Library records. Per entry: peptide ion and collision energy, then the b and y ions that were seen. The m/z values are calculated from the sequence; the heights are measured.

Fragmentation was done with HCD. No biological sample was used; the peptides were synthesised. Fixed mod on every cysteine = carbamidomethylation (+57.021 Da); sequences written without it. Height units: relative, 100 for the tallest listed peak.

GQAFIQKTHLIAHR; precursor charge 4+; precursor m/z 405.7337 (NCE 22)
156.593 1 y2^2
175.119 3 y1
186.087 15 b2
248.653 1 y4^2
305.195 1 y5^2
312.178 1 y2
368.553 1 y9^3
383.215 9 y3
387.219 15 b7^2
455.270 13 y11^3
478.949 100 y12^3
488.296 7 y8^2
496.299 7 y4
521.635 2 y13^3
552.325 8 y9^2
608.867 13 y10^2
609.383 9 y5
682.401 2 y11^2

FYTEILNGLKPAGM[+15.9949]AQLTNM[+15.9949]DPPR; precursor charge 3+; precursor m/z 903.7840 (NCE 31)
175.119 7 y1
272.172 2 y2
311.139 16 b2
369.224 100 y3
412.187 9 b3
484.251 2 y4
541.229 11 b4
631.287 2 y5
654.313 6 b5
745.330 5 y6
765.856 5 y14^2
767.397 3 b6
829.903 5 y15^2
846.377 12 y7
886.445 2 y16^2
914.956 5 y17^2
938.462 2 b8
959.461 9 y8
971.977 9 y18^2
1028.519 9 y19^2
1051.546 1 b9
1085.061 4 y20^2
1087.520 3 y9
1149.583 2 y21^2
1158.557 3 y10
1200.107 5 y22^2
1530.704 7 y14

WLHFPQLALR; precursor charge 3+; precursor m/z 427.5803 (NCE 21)
175.119 7 y1
180.124 3 y3^2
236.666 8 y4^2
288.203 24 y2
292.653 1 b4^2
300.171 2 b2
341.179 9 b5^2
349.221 32 y6^2
359.240 100 y3
405.208 34 b6^2
422.756 6 y7^2
437.230 12 b3
461.750 10 b7^2
472.324 99 y4
491.285 18 y8^2
497.269 2 b8^2
547.827 36 y9^2
584.298 13 b4
600.383 12 y5
681.351 9 b5
697.436 16 y6
809.409 23 b6
844.504 7 y7
922.493 2 b7

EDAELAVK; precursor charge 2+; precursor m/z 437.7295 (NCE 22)
147.113 52 y1
245.077 10 b2
246.181 41 y2
280.176 1 y5^2
315.695 24 y6^2
316.114 4 b3
317.218 96 y3
373.208 4 y7^2
430.302 100 y4
445.157 1 b4
559.345 50 y5
630.382 51 y6
745.409 11 y7

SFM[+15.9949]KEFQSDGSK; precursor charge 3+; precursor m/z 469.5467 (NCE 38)
147.113 43 y1
234.145 31 y2
235.108 17 b2
291.166 100 y3
382.143 6 b3
406.193 33 y4
493.225 76 y5
510.238 2 b4
513.249 11 y9^2
586.766 2 y10^2
621.284 18 y6
639.281 10 b5
768.352 35 y7
897.395 33 y8
1025.490 7 y9